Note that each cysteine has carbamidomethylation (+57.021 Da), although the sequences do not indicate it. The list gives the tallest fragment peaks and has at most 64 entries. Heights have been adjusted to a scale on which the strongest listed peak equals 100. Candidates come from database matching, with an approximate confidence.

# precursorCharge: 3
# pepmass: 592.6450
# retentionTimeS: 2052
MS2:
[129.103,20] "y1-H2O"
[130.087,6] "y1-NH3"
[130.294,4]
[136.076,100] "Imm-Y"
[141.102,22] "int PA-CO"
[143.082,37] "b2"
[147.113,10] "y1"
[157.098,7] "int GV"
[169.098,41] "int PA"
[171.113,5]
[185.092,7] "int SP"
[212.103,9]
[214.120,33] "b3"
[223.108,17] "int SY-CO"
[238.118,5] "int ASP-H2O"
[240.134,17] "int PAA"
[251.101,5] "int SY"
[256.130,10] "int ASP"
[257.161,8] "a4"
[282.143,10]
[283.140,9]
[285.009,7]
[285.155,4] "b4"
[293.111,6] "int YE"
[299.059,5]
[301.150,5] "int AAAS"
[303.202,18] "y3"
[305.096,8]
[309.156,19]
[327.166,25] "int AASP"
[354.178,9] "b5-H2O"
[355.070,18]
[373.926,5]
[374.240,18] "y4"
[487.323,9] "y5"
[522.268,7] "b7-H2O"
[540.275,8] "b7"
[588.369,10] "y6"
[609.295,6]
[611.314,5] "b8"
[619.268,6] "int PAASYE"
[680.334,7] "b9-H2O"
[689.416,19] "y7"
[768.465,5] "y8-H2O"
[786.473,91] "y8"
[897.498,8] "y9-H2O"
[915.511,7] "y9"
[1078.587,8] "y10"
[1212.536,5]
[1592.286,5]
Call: AAAASPAASYEPTTIAGVK (0.99)
Molecular formula: C78H126N20O27; Monoisotopic mass: 1774.9101 Da; Intensity explained: 84%; From protein: Cytochrome b-c1 complex subunit 2, mitochondrial (SMACR_07797, A0A8S8ZML6); Residues: 29-47; Taxon: Sordaria macrospora; Neutral mass: 1774.913 Da; Termini: one end was not made by the enzyme

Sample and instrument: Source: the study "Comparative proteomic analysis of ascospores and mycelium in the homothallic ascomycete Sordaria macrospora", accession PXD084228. The sample was taken from Sordaria macrospora. The sample: genotype: wild type; medium: SWG medium. Digestion of the proteins employed trypsin. Data were collected with HCD fragmentation on Q Exactive HF.